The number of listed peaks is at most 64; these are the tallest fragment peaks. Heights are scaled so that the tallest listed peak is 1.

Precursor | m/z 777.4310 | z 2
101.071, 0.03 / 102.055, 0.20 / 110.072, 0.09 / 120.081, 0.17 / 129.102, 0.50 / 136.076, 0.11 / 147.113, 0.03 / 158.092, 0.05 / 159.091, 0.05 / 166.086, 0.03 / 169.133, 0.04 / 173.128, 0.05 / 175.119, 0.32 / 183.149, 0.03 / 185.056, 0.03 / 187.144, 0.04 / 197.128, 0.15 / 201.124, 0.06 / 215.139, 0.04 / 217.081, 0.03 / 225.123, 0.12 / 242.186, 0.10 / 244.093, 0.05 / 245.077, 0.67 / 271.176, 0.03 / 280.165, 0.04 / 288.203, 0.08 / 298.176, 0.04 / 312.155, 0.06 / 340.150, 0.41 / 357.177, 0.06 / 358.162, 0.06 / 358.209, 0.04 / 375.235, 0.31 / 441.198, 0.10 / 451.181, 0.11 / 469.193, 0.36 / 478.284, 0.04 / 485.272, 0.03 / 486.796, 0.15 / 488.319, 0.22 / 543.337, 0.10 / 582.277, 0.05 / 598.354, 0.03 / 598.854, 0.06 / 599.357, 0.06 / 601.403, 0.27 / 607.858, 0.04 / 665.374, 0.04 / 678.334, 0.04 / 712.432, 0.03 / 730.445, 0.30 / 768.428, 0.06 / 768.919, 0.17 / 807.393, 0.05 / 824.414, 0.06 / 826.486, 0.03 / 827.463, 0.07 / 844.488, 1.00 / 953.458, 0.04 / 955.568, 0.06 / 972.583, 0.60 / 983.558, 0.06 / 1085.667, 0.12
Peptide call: [Gln->pyro-Glu]-QLDELKNELLSLR
Assignment confidence: near certain
Bond coverage: 11 of 12
Precursor neutral mass: 1552.847 Da
Stretches of unproven order: Q1-L2
Assigned peaks: Q immonium 101.07, E immonium 102.06, y1-NH3 158.09, int LS-CO 173.13, y1 175.12, a2 197.13, int LS 201.12, int DE-CO 217.08, b2 225.12, int LK 242.19, int NE 244.09, int DE 245.08, y2-NH3 271.18, y2 288.20, a3 312.16, b3 340.15, int NEL 357.18, int LDE 358.16, y3-NH3 358.21, y3 375.24, a4 441.20, b4-H2O 451.18, b4 469.19, y8-NH3++ 478.28, int ELKN 485.27, y8++ 486.80, y4 488.32, y9++ 543.34, b5 582.28, y10-H2O++ 598.85, y10-H2O++ 13C 599.36, y5 601.40, y10++ 607.86, y11++ 665.37, y6-H2O 712.43, y6 730.45, prec-H2O++ 768.43, prec-NH3++ 768.92, b7-NH3 807.39, b7 824.41, y7-NH3 827.46, y7 844.49, b8 953.46, y8 972.58, y9 1085.67

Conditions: Sample from Drosophila melanogaster. Protease: trypsin. Fragmentation was carried out by HCD, with Q Exactive as the instrument.